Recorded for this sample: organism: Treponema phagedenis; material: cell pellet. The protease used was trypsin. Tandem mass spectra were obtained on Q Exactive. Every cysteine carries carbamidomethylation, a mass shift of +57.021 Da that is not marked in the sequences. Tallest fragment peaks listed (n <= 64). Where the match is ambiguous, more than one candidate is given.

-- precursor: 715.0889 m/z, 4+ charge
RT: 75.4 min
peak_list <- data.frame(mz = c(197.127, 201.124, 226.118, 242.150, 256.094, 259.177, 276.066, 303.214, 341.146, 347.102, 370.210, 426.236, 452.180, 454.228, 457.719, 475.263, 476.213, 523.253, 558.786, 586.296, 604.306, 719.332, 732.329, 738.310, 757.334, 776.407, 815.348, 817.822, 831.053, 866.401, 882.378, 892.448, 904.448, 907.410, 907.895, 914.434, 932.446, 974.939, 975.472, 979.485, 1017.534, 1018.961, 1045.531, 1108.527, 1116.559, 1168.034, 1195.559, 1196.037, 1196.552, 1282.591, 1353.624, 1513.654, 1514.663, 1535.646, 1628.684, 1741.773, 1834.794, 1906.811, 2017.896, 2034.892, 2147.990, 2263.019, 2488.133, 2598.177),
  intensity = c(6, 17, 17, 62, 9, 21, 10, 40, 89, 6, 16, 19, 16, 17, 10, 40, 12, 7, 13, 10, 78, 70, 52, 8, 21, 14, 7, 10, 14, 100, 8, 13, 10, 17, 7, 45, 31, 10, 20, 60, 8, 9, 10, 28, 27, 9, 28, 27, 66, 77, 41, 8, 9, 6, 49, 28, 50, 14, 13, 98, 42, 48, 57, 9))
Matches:
#1 AGLQPGADISIALDCASSELFDEGDRK plus a sodium ion in place of a proton (+21.982 Da), site not determined (probable, 90%)
Protein: Enolase (eno, A0AAE6M6D2) | Protein positions: 228-254 | Precursor neutral mass: 2856.326 Da
Matched peaks: y2 = 303.214, y4 = 475.263, y5 = 604.306, y6 = 719.332, y7 = 866.401, y8 = 979.485, y9 = 1108.527, y10 = 1195.559, y11 = 1282.591, y12 = 1353.624, y13 = 1513.654, y13²⁺ = 757.334, y14 = 1628.684, y15 = 1741.773, y20 = 2263.019, y22²⁺ = 1196.037, y23 = 2488.133, b3 = 242.150, b4 = 370.210, b8 = 732.329, b10 = 932.446, b11 = 1045.531, b12 = 1116.559, y5-H2O = 586.296, y24-H2O = 2598.177, b10-H2O = 914.434, a10 = 904.448, a11 = 1017.534, internal IS = 201.124, internal QP = 226.118, internal DC = 276.066, internal DCA = 347.102, internal PGAD[+21.9819]I = 476.213, y13 iso1 = 1514.663